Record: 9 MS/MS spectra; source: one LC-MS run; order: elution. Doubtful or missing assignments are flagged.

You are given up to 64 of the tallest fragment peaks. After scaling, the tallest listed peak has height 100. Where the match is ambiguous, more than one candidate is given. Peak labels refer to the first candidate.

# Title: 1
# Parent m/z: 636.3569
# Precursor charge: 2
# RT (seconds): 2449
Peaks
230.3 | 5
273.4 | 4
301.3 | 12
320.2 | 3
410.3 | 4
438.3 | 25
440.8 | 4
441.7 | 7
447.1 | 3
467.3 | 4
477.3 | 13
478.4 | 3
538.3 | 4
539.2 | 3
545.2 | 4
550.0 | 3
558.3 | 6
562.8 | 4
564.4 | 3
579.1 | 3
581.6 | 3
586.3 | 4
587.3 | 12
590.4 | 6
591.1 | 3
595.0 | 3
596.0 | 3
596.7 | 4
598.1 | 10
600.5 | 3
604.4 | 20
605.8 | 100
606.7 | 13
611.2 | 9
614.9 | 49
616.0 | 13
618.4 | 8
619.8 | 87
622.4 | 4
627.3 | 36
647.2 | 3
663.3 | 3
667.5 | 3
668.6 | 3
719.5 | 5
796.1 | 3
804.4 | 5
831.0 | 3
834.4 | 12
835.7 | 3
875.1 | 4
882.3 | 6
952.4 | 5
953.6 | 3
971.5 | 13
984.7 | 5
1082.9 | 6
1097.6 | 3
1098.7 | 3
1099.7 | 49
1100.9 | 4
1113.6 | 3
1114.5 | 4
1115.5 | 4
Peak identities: no ion series assigned
Proposed peptide: unassigned

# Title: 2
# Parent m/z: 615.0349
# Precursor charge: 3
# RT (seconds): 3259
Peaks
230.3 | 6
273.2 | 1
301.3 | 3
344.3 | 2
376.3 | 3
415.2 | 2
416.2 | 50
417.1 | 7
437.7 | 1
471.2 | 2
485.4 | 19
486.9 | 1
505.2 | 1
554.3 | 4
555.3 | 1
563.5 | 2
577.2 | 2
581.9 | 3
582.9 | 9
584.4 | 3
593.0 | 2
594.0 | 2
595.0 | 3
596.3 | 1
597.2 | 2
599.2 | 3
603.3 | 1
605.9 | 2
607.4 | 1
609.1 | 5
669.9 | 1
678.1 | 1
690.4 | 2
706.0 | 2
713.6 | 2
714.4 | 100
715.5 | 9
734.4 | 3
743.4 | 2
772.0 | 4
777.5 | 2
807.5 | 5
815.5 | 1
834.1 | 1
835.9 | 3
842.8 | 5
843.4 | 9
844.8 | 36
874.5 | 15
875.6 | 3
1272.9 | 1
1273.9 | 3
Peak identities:
376.3,y1 +K(tmt)
690.4,y4 +GQE
874.5,y6 +PS
714.4,y9 2+ +PVK(tmt)
772.0,y10 2+ +D
301.3,b1 +(tmt)-A
416.2,b2 +D
605.9,b8 2+
734.4,b10 2+ +QE
584.4,a4
485.4,b5 2+ or a3
609.1,parent-H2O 3+
417.1,b2 M+1
875.6,y6 M+1
Proposed peptide: (tmt)-ADPVK(tmt)PSGQEK(tmt), probability 0.98
Elemental formula: C73[13C]12H142N17[15N]3O24
Monoisotopic mass: 1842.0819 Da
Cleavages seen: 6 of 10
Taxon: Paratrimastix pyriformis

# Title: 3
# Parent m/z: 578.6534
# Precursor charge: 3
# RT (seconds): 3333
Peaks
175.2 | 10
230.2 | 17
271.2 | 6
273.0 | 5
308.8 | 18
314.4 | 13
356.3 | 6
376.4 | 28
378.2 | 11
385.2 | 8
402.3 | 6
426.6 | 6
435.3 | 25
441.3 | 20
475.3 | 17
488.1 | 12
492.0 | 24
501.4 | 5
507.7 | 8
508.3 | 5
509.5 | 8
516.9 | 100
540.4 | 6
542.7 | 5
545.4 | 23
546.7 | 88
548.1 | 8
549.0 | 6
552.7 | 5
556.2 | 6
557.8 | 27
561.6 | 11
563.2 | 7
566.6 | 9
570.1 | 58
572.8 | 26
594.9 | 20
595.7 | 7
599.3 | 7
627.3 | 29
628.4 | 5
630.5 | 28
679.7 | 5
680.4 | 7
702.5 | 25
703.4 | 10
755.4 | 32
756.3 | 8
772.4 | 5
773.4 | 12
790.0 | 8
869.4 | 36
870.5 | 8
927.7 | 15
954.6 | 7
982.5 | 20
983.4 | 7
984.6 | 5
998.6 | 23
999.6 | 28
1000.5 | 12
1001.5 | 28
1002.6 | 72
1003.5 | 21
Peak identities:
376.4,y1 +K(tmt)
475.3,y2 +V
546.7,y3 +A
702.5,y5 +GV
501.4,b2 +(tmt)-RD
308.8,b3 2+ +D
516.9,b7 2+
545.4,b8 2+ +G
594.9,b9 2+ +V
630.5,b10 2+ +A
599.3,b3-NH3
572.8,parent-H2O 3+
703.4,y5 M+1
Proposed peptide: (tmt)-RDDEATDGVAVK(tmt), probability 0.80 or other, probability 0.20

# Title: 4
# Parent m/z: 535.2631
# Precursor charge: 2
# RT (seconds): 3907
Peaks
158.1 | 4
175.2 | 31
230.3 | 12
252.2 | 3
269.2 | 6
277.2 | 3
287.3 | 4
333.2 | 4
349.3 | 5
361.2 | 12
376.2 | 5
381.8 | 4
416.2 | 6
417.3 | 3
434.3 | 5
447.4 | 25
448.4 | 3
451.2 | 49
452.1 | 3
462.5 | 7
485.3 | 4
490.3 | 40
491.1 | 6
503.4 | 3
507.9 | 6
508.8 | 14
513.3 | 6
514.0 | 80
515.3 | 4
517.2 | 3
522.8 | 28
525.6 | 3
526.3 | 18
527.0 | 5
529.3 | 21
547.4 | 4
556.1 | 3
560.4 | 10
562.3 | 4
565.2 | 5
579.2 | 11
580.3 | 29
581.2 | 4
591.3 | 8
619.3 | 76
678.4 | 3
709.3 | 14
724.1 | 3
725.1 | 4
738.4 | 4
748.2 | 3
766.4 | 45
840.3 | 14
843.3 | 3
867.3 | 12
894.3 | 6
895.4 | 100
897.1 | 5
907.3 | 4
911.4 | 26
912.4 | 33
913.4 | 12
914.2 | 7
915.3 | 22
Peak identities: no ion series assigned
Proposed peptide: unassigned

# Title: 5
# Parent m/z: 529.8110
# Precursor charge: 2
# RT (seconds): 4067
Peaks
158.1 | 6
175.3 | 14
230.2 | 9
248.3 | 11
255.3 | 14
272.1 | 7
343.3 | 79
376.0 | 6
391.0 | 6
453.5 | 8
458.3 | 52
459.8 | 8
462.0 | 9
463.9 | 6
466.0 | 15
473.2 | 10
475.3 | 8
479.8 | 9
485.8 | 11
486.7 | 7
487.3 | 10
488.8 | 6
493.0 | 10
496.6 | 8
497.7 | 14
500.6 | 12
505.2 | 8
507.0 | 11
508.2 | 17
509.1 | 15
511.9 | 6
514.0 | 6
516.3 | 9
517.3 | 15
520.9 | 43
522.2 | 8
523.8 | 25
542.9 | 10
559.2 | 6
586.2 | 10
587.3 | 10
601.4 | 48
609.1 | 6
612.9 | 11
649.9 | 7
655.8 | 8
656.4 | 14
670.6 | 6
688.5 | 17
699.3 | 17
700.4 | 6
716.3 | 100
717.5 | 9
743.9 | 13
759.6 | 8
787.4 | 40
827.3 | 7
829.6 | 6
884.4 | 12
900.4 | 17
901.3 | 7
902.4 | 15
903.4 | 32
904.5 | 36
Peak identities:
175.3,y1 +R
473.2,y5
601.4,y7 +GA
716.3,y8 +D
343.3,b1 +(tmt)-L
458.3,b2 +D
884.4,b8
158.1,y1-NH3
487.3,a3
699.3,y8-NH3 or b5
520.9,parent-H2O 2+
717.5,y8 M+1
Proposed peptide: (tmt)-LDGAIGAGR, probability 0.65 or other, probability 0.35

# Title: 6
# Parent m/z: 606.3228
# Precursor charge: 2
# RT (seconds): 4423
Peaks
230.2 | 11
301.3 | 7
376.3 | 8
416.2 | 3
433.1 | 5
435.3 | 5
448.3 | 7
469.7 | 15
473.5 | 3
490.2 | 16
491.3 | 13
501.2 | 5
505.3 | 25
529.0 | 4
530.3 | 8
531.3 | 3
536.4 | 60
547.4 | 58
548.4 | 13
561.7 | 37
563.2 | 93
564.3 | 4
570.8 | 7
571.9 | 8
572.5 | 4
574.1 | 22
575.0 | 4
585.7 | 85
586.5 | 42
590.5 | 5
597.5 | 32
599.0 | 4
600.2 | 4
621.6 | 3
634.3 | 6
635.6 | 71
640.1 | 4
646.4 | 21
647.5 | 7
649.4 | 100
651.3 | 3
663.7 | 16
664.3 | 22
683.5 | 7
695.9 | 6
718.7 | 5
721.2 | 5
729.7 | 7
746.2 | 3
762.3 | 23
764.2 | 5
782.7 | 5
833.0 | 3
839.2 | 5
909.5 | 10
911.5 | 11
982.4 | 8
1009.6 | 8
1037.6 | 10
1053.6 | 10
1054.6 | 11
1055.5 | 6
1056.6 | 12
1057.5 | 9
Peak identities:
649.4,y5
911.5,y7 +FD
301.3,b1 +(tmt)-A
448.3,b2 +F
563.2,b3 +D
634.3,b4 +A
762.3,b5 +Q
909.5,b6 +F
1037.6,b7 +Q
597.5,parent-H2O 2+
564.3,b3 M+1
Proposed peptide: (tmt)-AFDAQFQR, probability 0.95
Elemental formula: C52[13C]4H83N14[15N]O15
Monoisotopic mass: 1210.6298 Da
Cleavages seen: 7 of 7
Taxon: Paratrimastix pyriformis

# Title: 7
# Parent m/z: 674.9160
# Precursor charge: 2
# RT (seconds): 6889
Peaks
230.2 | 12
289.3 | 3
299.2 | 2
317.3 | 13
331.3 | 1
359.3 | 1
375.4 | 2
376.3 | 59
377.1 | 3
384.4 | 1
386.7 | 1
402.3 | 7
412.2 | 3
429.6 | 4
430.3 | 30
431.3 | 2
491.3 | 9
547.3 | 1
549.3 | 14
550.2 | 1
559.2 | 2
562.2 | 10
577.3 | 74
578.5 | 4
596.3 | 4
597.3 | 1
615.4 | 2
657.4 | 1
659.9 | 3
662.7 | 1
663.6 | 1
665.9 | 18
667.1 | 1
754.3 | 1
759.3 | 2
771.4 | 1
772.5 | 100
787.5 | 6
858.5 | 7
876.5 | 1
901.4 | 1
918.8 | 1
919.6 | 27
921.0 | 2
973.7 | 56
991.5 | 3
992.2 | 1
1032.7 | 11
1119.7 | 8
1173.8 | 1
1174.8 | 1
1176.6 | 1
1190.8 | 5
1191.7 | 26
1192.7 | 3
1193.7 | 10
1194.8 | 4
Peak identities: no ion series assigned
Proposed peptide: no confident match

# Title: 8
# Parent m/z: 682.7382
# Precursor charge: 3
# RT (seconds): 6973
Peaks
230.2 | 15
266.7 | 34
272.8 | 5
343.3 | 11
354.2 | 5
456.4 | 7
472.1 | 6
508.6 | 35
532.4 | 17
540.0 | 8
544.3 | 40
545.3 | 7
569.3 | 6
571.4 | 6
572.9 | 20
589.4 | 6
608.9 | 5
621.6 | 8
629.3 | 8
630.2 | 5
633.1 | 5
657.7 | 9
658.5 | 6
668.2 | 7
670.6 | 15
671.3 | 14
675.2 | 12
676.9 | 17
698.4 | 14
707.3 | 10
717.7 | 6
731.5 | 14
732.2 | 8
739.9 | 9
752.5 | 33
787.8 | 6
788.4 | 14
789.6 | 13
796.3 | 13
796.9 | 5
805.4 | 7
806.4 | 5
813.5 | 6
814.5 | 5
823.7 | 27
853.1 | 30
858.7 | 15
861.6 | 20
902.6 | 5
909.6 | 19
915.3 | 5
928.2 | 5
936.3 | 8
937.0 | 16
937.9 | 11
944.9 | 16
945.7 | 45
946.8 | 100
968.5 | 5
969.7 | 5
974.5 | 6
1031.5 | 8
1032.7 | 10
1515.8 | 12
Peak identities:
472.1,y4
902.6,y8
1031.5,y9 +E
752.5,y11 2+ +K(tmt)D
540.0,y12 3+ +L
858.7,y13 2+ +V
508.6,b5 2+
629.3,b7 2+ +EL
657.7,b8 2+ +G
731.5,b9 2+ +F
788.4,b10 2+ +L
823.7,b11 2+ +A
937.0,b13 2+ +PE
572.9,b6 2+ or y13 3+
676.9,parent-H2O 3+
Proposed peptide: (tmt)-TVLK(tmt)DELGFLAPER, probability 0.98
Elemental formula: C88[13C]8H158N20[15N]2O26
Monoisotopic mass: 2045.1927 Da
Cleavages seen: 11 of 13
Taxon: Paratrimastix pyriformis

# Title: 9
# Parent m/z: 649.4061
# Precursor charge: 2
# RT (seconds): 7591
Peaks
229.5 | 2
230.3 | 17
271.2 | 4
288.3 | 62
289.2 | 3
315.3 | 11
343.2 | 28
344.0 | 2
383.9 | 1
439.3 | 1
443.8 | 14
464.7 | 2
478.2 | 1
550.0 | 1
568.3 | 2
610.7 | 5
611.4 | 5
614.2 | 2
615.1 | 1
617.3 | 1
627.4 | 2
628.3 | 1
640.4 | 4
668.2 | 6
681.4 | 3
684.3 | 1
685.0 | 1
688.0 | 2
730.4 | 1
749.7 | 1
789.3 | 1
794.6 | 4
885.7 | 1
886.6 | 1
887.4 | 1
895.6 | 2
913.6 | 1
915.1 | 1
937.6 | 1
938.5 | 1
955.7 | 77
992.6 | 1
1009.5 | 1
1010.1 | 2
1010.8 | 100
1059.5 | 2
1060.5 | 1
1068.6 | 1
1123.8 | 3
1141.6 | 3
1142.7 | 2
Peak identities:
288.3,y2 +LR
955.7,y8
343.2,b1 +(tmt)-I
681.4,b4 +PQL
794.6,b5 +L
895.6,b6 +T
1010.8,b7 +D
1123.8,b8 +L
271.2,y2-NH3
315.3,a1
640.4,parent-H2O 2+
Proposed peptide: (tmt)-IPQLLTDLR, probability 0.90
Elemental formula: C56[13C]4H105N14[15N]O16
Monoisotopic mass: 1296.7968 Da
Cleavages seen: 6 of 8
Taxon: Paratrimastix pyriformis

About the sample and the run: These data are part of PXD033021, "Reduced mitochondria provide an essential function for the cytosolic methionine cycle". The origin of the sample is Paratrimastix pyriformis. Proteins were cut into peptides with trypsin. Peptides were fragmented with CID and the spectra were recorded on Orbitrap Fusion. Low-resolution MS/MS; allow 0.5 m/z on fragment masses.